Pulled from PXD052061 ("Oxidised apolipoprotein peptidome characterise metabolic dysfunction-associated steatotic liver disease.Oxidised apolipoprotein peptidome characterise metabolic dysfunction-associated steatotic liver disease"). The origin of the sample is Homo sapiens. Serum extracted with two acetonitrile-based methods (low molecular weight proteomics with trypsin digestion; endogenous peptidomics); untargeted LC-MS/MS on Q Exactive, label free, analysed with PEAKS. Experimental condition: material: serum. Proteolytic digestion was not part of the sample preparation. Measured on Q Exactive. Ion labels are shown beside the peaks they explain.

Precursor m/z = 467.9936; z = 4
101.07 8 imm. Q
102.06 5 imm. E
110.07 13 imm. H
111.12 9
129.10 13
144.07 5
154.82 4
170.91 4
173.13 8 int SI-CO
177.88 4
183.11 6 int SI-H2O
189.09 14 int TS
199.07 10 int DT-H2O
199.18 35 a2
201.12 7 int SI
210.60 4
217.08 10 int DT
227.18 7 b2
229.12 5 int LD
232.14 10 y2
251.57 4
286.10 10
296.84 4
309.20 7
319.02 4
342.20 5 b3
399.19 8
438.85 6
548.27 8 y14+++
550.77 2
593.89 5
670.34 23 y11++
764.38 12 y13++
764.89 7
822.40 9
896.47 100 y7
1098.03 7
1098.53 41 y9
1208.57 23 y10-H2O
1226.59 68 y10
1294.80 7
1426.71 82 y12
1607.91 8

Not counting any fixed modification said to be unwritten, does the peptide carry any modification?
No modification to report.

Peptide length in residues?
16 residues long.

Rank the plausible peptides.
LLDTSIQSDHREIEGR, firm

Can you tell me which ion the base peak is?
Ion: y7. m/z: 896.47. Corresponds to the last 7 residues (HREIEGR), charge 1+.

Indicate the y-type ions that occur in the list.
y2, y7, y9, y10, y11, y12, y13 and y14.